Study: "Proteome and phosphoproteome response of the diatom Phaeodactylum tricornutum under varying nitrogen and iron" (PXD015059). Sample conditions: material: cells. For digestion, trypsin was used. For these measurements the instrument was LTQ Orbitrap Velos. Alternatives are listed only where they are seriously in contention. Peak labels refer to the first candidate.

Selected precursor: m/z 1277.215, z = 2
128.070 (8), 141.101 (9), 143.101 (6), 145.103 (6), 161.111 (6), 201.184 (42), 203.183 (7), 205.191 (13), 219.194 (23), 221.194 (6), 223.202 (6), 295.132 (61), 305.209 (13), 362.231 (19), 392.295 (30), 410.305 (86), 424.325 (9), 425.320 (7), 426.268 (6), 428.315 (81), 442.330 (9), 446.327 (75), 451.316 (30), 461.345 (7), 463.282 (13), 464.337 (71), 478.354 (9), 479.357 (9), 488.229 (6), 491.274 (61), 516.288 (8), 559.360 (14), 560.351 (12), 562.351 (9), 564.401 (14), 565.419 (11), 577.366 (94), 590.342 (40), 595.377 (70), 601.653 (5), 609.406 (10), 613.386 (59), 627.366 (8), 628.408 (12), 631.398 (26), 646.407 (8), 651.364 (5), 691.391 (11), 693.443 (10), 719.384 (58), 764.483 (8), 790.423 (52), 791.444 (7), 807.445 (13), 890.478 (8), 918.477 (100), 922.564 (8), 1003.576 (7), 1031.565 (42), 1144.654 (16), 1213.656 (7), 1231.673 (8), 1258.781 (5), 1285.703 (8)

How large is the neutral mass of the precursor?
Computed: 2552.415 Da. Method: (m/z − 1.00728) × 2.

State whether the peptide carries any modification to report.
The answer is yes: an iTRAQ 8-plex tag on the N-terminus and an iTRAQ 8-plex tag on K19.

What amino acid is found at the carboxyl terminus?
Lysine, i.e. K.

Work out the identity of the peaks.
y1+ +K[+304.2054] 451.316; y2+ +L 564.401; y3+ +E 693.443; y4+ +A 764.483; b1+ +[+304.2054]-G 362.231; b2+ +E 491.274; b3+ +V 590.342; b4+ +E 719.384; b5+ +A 790.423; b6+ +Q 918.477; b7+ +I 1031.565; b8+ +I 1144.654; b9+ +S 1231.673; b9-H2O+ 1213.656; b10-NH3+ 1285.703; a2+ 463.282; a3+ 562.351; a4+ 691.391; int(AQII) 426.268; intact tag 305.209

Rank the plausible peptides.
[+304.2054]-GEVEAQIISASELSAAELK[+304.2054] [confident]

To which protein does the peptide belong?
ATP synthase subunit O, mitochondrial (PTTT1_LOCUS46706, A0A8J9SHL9), residues 146 to 164.

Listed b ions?
b1, b2, b3, b4, b5, b6, b7, b8 and b9.

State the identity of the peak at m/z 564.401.
mz=564.401; ion=y2+; description=the last 2 residues (LK), charge 1+